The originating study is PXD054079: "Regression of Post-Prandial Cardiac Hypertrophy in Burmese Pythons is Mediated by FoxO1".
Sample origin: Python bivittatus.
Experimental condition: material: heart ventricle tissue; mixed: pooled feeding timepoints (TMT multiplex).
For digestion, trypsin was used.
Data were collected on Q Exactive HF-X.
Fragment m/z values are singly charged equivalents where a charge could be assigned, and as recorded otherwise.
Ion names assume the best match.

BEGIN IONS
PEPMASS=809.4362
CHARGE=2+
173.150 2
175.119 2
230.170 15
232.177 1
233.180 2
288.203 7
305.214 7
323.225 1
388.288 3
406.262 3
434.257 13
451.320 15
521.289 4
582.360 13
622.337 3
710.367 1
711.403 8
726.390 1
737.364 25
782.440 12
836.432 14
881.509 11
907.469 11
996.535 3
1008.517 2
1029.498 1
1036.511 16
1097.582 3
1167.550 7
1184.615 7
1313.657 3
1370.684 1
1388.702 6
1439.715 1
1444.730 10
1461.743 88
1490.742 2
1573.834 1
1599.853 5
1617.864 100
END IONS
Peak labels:
* 305.214 = intact tag
* 406.262 = a1
* 434.257 = b1
* 451.320 = y1
* 521.289 = b2
* 582.360 = y2
* 622.337 = b3
* 711.403 = y3
* 737.364 = b4
* 782.440 = y4
* 836.432 = b5
* 881.509 = y5
* 907.469 = b6
* 996.535 = y6
* 1008.517 = a7
* 1036.511 = b7
* 1097.582 = y7
* 1167.550 = b8
* 1184.615 = y8
* 1617.864 = parent
What it could be:
1. (+304.21)-ESTDVAEMK(+304.21) | very strong, 99%
PTMs: a TMTpro tag on the N-terminus and a TMTpro tag on K9
Elemental formula: C56[13C]14H118N12[15N]4O24S
Precursor error: +0.1 ppm
Intensity explained: 64%
Protein's organism: Python bivittatus
Order not shown by the fragments: none